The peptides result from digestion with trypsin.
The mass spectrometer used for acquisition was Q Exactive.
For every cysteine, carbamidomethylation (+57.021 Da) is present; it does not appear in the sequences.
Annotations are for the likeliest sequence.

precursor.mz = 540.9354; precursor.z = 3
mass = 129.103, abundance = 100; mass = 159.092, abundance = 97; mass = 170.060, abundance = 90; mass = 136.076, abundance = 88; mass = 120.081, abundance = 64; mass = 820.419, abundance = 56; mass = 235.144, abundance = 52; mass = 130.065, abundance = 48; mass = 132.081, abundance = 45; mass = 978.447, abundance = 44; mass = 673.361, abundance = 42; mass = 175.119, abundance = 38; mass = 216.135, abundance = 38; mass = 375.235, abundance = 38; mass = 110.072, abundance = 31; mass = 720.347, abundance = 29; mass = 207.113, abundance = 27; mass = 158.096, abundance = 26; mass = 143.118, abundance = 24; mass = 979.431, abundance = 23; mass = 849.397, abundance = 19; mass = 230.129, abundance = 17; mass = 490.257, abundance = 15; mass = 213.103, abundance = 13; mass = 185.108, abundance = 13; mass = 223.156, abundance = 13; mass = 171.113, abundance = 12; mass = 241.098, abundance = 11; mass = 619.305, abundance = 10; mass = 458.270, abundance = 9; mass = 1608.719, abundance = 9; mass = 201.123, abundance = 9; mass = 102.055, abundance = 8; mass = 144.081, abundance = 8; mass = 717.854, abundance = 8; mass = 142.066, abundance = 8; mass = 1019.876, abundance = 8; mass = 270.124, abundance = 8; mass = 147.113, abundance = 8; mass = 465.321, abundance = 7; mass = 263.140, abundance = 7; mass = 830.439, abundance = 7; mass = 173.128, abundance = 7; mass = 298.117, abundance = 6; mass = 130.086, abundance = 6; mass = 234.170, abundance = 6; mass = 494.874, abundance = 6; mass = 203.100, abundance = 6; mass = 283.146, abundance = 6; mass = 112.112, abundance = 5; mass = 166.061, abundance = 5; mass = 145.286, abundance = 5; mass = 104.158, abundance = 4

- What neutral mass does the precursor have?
  The neutral mass is 1619.784 Da, from (m/z − 1.00728) × 3.

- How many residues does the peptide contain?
  14 residues in total.

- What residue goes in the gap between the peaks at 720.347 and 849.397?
  Taking the difference yields 129.050, in agreement with glutamate (E), residue mass 129.043.

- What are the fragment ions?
    102.055 E immonium
  159.092 W immonium
  175.119 y1+
  230.129 a2+
  375.235 y3+
  490.257 y4+
  619.305 y5+
  717.854 y13++
  720.347 y6+
  849.397 y7+
  978.447 y8+

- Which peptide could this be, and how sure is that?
  WAGISKEETEDSIR
P(correct): 99%